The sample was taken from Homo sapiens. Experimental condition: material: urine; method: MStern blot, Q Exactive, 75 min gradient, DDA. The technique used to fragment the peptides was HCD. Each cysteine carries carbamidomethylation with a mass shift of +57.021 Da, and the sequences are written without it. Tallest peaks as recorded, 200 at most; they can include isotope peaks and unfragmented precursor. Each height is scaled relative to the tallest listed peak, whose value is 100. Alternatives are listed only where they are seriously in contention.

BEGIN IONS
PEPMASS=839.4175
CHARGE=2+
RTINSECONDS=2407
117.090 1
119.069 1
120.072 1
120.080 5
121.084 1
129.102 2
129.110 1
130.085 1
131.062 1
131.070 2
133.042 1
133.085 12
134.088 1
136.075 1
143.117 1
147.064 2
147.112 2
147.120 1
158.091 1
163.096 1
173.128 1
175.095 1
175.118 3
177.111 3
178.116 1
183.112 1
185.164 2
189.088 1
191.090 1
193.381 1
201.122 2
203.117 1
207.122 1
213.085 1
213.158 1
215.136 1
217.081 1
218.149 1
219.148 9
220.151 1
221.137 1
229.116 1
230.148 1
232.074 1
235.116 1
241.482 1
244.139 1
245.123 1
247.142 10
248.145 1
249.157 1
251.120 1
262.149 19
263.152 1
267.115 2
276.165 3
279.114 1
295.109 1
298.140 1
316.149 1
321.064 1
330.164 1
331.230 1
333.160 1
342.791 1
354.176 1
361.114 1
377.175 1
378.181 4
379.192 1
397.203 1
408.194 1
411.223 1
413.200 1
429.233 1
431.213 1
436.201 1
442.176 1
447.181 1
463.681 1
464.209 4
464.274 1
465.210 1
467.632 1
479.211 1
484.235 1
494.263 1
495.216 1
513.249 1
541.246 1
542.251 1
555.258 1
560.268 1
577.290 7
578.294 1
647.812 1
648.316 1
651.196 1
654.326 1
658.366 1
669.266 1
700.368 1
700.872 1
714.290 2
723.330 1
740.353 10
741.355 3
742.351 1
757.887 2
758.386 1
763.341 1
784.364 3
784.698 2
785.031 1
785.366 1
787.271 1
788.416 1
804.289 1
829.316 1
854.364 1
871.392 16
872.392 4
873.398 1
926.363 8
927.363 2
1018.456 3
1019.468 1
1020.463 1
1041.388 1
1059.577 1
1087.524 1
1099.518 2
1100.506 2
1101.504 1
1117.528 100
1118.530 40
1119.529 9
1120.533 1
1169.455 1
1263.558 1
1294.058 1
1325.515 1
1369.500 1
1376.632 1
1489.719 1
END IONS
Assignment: LGFDKVFMYLSDSR
Certainty: secure, 99%
Alternative assignments: none close
Calculated monoisotopic mass: 1676.8232 Da | Precursor mass error: -1.7 ppm | Source protein: Uromodulin (UMOD, P07911) | Taxon: Homo sapiens | Measured neutral mass: 1676.820 Da | Order taken from the database: L1-K5
Identified fragments:
mz,ion
175.12,y1
262.15,y2
377.18,y3
464.21,y4
577.29,y5
740.35,y6
871.39,y7
436.20,y7++
1018.46,y8
1117.53,y9
158.09,y1-NH3
244.14,y2-H2O
245.12,y2-NH3
447.18,y4-NH3
560.27,y5-NH3
723.33,y6-NH3
854.36,y7-NH3
1099.52,y9-H2O
1100.51,y9-NH3
143.12,a2
173.13,internal LS-CO
183.11,internal LS-H2O
201.12,internal LS
219.15,internal VF-CO
247.14,internal VF
251.12,internal FM-CO
267.12,internal MY-CO
279.11,internal FM
295.11,internal MY
298.14,internal LSD-H2O
316.15,internal LSD
378.18,internal VFM
408.19,internal MYL
442.18,internal FMY
479.21,internal YLSD
541.25,internal VFMY
555.26,internal FMYL
120.08,imm. F
136.08,imm. Y
121.08,imm. F isotope
220.15,internal VF-CO isotope
248.15,internal VF isotope
263.15,y2 isotope
465.21,y4 isotope
542.25,internal VFMY isotope
578.29,y5 isotope
741.36,y6 isotope
872.39,y7 isotope
873.40,y7 2nd isotope
1019.47,y8 isotope
1020.46,y8 2nd isotope
1101.50,y9-NH3 isotope
1118.53,y9 isotope
1119.53,y9 2nd isotope
1120.53,y9 3rd isotope